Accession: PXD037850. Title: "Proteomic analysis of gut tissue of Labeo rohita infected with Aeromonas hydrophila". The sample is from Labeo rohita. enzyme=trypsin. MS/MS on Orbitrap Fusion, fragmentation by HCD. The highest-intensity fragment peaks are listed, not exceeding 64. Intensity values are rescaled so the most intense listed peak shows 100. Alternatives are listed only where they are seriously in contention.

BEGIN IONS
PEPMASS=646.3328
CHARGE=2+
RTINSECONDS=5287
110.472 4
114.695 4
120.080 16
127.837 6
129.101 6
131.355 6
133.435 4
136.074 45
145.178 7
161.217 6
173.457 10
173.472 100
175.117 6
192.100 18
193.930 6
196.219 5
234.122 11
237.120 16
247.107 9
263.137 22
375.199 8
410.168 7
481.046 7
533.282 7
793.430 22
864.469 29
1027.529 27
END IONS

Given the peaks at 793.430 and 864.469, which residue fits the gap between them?
A gap of 71.039 fits alanine (A), residue mass 71.037.

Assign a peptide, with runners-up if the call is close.
YTYAFLNMLR (0.90)

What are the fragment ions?
120.080 = F immonium | 136.074 = Y immonium | 175.117 = y1 | 237.120 = a2 | 247.107 = b2-H2O | 375.199 = int(FLN) | 410.168 = b3-H2O | 533.282 = y4 | 793.430 = y6 | 864.469 = y7 | 1027.529 = y8

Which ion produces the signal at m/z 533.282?
m/z 533.282 is y4: the last 4 residues (NMLR), charge 1+.

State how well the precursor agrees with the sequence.
theoretical_mz=646.3288; error=+6.2 ppm.